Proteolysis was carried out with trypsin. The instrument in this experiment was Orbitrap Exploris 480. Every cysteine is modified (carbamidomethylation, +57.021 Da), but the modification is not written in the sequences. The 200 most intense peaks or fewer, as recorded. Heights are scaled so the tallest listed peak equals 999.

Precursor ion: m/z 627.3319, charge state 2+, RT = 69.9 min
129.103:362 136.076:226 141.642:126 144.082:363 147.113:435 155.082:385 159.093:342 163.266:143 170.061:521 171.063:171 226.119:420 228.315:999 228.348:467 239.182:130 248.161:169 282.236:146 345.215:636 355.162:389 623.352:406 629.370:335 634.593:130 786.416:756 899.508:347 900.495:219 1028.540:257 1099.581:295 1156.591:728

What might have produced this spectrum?
PGAELYYTALR
Certainty: 0.99
Lower-ranked matches: nothing close

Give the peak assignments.
136.076 [Imm-Y] | 155.082 [b2] | 226.119 [b3] | 355.162 [b4] | 623.352 [y5] | 786.416 [y6] | 899.508 [y7] | 1028.540 [y8] | 1099.581 [y9]

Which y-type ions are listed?
y5, y6, y7, y8 and y9.

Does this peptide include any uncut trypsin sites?
Zero missed sites.